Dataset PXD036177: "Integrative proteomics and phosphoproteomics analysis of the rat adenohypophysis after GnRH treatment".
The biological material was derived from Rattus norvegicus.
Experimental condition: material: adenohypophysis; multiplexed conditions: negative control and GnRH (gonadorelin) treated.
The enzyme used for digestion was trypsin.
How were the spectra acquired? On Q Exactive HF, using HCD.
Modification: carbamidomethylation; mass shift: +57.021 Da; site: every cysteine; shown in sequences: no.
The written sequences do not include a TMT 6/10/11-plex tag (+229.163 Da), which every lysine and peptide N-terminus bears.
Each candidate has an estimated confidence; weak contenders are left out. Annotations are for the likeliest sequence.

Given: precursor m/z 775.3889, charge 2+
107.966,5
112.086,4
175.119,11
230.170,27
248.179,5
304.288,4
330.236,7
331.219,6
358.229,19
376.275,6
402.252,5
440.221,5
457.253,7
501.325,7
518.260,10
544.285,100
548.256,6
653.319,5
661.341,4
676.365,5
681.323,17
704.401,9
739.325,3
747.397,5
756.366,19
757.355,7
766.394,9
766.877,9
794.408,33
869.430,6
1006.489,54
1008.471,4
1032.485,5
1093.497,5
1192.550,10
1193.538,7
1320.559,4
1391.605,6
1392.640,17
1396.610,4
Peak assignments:
175.119,y1
457.253,y4
544.285,y5
756.366,y7
1192.550,y10
358.229,b1
518.260,b2
681.323,b3
794.408,b4
1006.489,b6
330.236,a1
766.877,precursor-NH3++
112.086,R-NH3 immonium
230.170,cleaved tag
Proposed sequence: QCYLPDSPQGR, secure, 99%
Modifications: only the fixed ones
Molecular formula: C63[13C]4H105N18[15N]O21S
Calculated monoisotopic mass: 1548.7558 Da
Precursor error: +4.8 ppm
Cleavages seen: 7 of 10
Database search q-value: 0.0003
Protein's organism: Rattus norvegicus
Order not shown by the fragments: P5-D6, P8-G10